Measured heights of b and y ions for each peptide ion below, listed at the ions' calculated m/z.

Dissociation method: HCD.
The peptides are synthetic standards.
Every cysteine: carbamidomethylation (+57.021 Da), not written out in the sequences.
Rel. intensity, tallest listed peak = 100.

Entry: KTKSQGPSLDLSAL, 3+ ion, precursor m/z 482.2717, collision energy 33
- 132.102 (100) y1,
- 521.780 (86) b10++,
- 203.139 (39) y2,
- 578.322 (11) b11++,
- 621.838 (9) b12++,
- 1042.553 (8) b10,
- 464.267 (7) b9++,
- 230.150 (6) b2,
- 407.725 (6) b8++,
- 657.357 (5) b13++,
- 927.526 (4) b9,
- 290.171 (3) y3,
- 358.245 (3) b3,
- 573.336 (3) b5,
- 630.357 (3) b6,
- 814.442 (3) b8,
- 445.277 (2) b4,
- 608.333 (2) y12++,
- 631.366 (1) y6,
- 815.451 (1) y8

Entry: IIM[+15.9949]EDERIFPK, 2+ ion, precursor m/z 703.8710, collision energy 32
- 244.166 (100) y2,
- 1163.577 (40) b9,
- 1180.567 (34) y9,
- 147.113 (32) y1,
- 590.787 (30) y9++,
- 1033.531 (25) y8,
- 647.329 (24) y10++,
- 789.462 (22) y6,
- 227.175 (21) b2,
- 904.489 (15) y7,
- 391.234 (14) y3,
- 1016.508 (14) b8,
- 903.424 (13) b7,
- 374.211 (9) b3,
- 452.216 (7) b7++,
- 660.419 (7) y5,
- 1293.651 (5) y10

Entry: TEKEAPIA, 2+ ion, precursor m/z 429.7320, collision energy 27
- 328.666 (100) b6++,
- 559.272 (39) b5,
- 656.325 (28) b6,
- 628.366 (21) y6,
- 769.409 (16) b7,
- 231.098 (12) b2,
- 300.192 (9) y3,
- 203.139 (7) y2,
- 385.208 (6) b7++,
- 757.409 (5) y7,
- 488.235 (2) b4,
- 280.140 (1) b5++

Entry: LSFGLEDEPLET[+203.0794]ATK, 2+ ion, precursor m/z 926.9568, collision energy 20
- 962.504 (100) y7,
- 891.409 (79) b8,
- 518.297 (65) b5,
- 1335.616 (65) y10,
- 826.899 (62) y13++,
- 647.340 (54) b6,
- 1206.574 (53) y9,
- 1091.547 (45) y8,
- 1230.589 (40) b11,
- 762.367 (39) b7,
- 623.325 (34) y4,
- 1505.722 (33) y12,
- 405.213 (16) b4,
- 147.113 (12) y1,
- 201.123 (10) b2,
- 1101.546 (10) b10

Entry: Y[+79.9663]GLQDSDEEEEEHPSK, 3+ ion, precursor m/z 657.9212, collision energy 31
- 331.198 (100) y3,
- 715.781 (100) y12++,
- 301.058 (64) b2,
- 779.811 (50) y13++,
- 855.384 (47) y7,
- 414.142 (33) b3,
- 864.863 (33) y15++,
- 984.427 (32) y8,
- 468.257 (27) y4,
- 726.342 (24) y6,
- 614.752 (22) y10++,
- 147.113 (18) y1,
- 597.299 (18) y5,
- 1113.469 (18) y9,
- 836.353 (16) y14++,
- 234.145 (14) y2,
- 1315.528 (14) y11,
- 1228.496 (13) y10,
- 557.238 (11) y9++,
- 542.201 (10) b4,
- 1430.555 (9) y12,
- 988.330 (4) b8,
- 428.196 (3) y7++,
- 492.717 (3) y8++

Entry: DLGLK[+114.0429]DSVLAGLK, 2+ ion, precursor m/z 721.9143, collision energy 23
- 607.859 (100) y11++,
- 1044.605 (33) y9,
- 802.467 (32) y8,
- 664.401 (23) y12++,
- 579.348 (18) y10++,
- 286.140 (14) b3,
- 641.362 (14) b5,
- 522.806 (12) y9++,
- 399.224 (11) b4,
- 317.218 (9) y3,
- 687.440 (9) y7,
- 1214.710 (9) y11,
- 388.255 (8) y4,
- 1126.610 (8) b10,
- 147.113 (7) y1,
- 756.389 (7) b6,
- 501.340 (6) y5,
- 1055.573 (6) b9,
- 1296.716 (5) b12,
- 229.118 (4) b2,
- 942.489 (4) b8,
- 260.197 (2) y2,
- 600.408 (2) y6,
- 1157.689 (2) y10,
- 1183.632 (2) b11,
- 528.290 (1) b9++,
- 843.421 (1) b7

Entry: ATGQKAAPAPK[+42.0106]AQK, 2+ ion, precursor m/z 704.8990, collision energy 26
- 781.457 (100) y7,
- 923.531 (65) y9,
- 628.341 (59) b7,
- 852.494 (51) y8,
- 613.367 (37) y5,
- 557.304 (31) b6,
- 796.431 (26) b9,
- 358.172 (21) b4,
- 618.857 (20) y12++,
- 1051.626 (16) y10,
- 346.208 (13) y3,
- 486.267 (13) b5,
- 526.317 (12) y10++,
- 1134.627 (12) b12,
- 1063.589 (10) b11,
- 173.092 (9) b2,
- 275.171 (9) y2,
- 532.298 (7) b11++,
- 669.380 (6) y13++,
- 1262.685 (6) b13,
- 147.113 (5) y1,
- 567.817 (4) b12++,
- 590.346 (4) y11++,
- 684.404 (4) y6,
- 631.846 (2) b13++,
- 725.394 (1) b8,
- 893.484 (1) b10